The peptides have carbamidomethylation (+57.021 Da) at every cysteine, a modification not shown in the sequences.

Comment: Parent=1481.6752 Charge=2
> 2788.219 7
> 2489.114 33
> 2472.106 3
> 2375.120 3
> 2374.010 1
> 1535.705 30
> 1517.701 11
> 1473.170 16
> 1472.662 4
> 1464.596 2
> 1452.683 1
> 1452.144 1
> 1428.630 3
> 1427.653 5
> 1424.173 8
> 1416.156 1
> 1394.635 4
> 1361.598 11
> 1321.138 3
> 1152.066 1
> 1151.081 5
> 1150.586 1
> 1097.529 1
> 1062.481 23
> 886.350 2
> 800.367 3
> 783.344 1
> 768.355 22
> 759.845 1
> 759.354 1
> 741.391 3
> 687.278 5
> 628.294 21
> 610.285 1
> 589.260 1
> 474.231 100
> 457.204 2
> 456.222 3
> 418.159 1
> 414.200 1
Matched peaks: y4 (474.231) | b21 (2489.114) | y13 (1535.705) | y13²⁺ (768.355) | internal PLSSQD (628.294) | precursor-NH3²⁺ (1473.170) | y13-H2O (1517.701) | y24²⁺ (1424.173) | b24 (2788.219) | b5 (687.278) | b12 (1427.653) | b24²⁺ (1394.635) | precursor-H2O²⁺ (1472.662) | y4-H2O (456.222) | b21-NH3 (2472.106) | b6 (800.367) | y4-NH3 (457.204) | y7 (886.350) | internal SSQD (418.159) | b9 (1097.529) | b6-NH3 (783.344) | y13-NH3²⁺ (759.845) | y13-H2O²⁺ (759.354) | y5 (589.260)
Rank 1: DFFNYLPLSSQDPAPVRECHDPSDR
Probability correct: 0.90
Formula: C129H188N36O43S
Error: +0.2 ppm
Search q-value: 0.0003
Species: Homo sapiens
Order not shown by the fragments: F2-Y5, P7-S9, S10-D12, P13-E18, C19-H20, P22-D24

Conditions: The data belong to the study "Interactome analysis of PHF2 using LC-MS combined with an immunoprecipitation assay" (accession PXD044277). This sample is of Homo sapiens origin. Proteolytic enzyme: trypsin. MS instrument: Q Exactive | fragmentation: HCD.